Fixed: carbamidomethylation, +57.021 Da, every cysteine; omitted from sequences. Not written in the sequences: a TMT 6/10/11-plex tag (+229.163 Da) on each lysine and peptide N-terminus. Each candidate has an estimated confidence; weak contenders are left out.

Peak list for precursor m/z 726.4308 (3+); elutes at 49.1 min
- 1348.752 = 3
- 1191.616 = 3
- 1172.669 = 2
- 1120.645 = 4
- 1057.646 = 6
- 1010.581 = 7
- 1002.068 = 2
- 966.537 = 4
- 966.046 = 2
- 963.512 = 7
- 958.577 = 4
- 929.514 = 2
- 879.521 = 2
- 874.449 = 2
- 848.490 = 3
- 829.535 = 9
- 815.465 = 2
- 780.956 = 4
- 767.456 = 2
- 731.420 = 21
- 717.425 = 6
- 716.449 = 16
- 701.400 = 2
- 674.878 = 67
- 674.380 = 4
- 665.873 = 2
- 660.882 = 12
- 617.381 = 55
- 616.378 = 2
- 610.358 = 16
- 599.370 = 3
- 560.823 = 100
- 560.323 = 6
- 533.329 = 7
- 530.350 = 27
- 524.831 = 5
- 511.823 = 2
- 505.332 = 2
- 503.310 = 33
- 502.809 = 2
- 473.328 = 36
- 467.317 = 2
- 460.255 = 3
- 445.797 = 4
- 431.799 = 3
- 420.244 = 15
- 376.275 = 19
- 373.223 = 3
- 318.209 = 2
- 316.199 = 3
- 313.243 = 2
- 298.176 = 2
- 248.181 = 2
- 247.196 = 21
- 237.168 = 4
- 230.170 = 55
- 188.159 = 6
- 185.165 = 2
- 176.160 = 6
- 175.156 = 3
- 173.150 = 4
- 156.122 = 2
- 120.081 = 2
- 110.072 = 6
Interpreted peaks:
| m/z | ion |
|---|---|
| 560.823 | b5^2+ |
| 674.878 | b7^2+ |
| 617.381 | y4 |
| 230.170 | cleaved tag |
| 473.328 | y2 |
| 503.310 | b4^2+ |
| 530.350 | y3 |
| 731.420 | b8^2+ |
| 376.275 | y1 |
| 610.358 | b6^2+ |
| 716.449 | y5 |
| 420.244 | b1 |
| 829.535 | y6 |
| 533.329 | b2 |
| 1057.646 | y8 |
| 780.956 | b9^2+ |
| 445.797 | b3^2+ |
| 958.577 | y7 |
| 1120.645 | b5 |
| 237.168 | y2^2+ |
| 1348.752 | b7 |
| 599.370 | y4-H2O |
| 505.332 | a2 |
| 815.465 | b10-H2O^2+ |
| 1172.669 | y9 |
| 701.400 | int. LKDD |
| 665.873 | b7-H2O^2+ |
| 879.521 | y12^2+ |
Top hit: W(+3.99)LKDDVELVSGPK - highly likely
Formula: C91[13C]12H168N19[15N]3O28
Precursor mass error: -0.3 ppm
Backbone bonds with an ion: 12 of 12
Source protein: Titin (Ttn, A2ASS6)
Species: Mus musculus
Observed mass: 2176.271 Da
Order not shown by the fragments: none

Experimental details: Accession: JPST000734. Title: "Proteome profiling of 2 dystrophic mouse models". The sample is from Mus musculus. Sample conditions: strain: C57BL/6 background; material: tibialis anterior muscle; health: mixed: healthy and Duchenne muscular dystrophy models; multiplexed genotypes: wild type, mdx, mdx52 (3 mice each); fraction: IEF fraction 57. The digest was prepared with trypsin. Note that the data were acquired on Q Exactive with HCD fragmentation.